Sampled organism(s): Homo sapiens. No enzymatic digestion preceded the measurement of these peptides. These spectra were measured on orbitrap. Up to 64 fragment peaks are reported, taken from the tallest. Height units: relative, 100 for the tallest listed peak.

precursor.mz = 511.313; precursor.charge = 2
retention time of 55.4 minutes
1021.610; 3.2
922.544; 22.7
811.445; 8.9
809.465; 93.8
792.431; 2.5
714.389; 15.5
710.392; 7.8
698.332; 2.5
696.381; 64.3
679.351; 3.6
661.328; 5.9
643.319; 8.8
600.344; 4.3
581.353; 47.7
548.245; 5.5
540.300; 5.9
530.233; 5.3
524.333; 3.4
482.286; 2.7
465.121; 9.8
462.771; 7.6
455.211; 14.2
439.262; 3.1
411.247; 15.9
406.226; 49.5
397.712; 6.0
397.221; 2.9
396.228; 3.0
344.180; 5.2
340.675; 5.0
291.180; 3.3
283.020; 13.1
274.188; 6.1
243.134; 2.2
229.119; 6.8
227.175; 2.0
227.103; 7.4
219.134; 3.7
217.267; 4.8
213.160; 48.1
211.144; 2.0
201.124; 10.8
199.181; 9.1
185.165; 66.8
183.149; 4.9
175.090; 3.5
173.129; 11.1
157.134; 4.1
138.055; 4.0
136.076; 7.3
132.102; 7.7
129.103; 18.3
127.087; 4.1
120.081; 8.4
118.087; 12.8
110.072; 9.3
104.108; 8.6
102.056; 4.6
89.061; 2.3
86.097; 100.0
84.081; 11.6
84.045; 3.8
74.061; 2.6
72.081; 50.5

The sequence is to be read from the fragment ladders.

Neutral mass 1020.611 Da (precursor m/z 511.313, 2+).

y ladder, starting at 19.018 for water plus a proton, read from the C-terminus:
y1 118.087: +99.069 = V
y2 274.188: +156.101 = R
y3 411.247: +137.059 = H
y4 524.333: +113.086 = L/I
y5 581.353: +57.020 = G
y6 696.381: +115.028 = D
y7 809.465: +113.084 = L/I
y8 922.544: +113.079 = L/I
MH+ minus the last y ion: 99.07 = V

The peptide that matches is VLLDGIHRV, with a calculated mass of 1020.608 Da. These steps cannot tell L from I.

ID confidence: 99%
Fragment assignments: 86.097 (L/I immonium); 809.465 (y7); 185.165 (a2); 696.381 (y6); 72.081 (V immonium); 213.160 (b2); 581.353 (y5); 922.544 (y8); 411.247 (y3); 118.087 (y1); 201.124 (LD-CO internal); 110.072 (H immonium); 199.181 (LL-CO internal); 229.119 (LD internal); 274.188 (y2); 679.351 (y6-NH3); 524.333 (y4); 291.180 (y5(2+)); 396.228 (y7-H2O(2+)); 792.431 (y7-NH3); 227.175 (LL internal)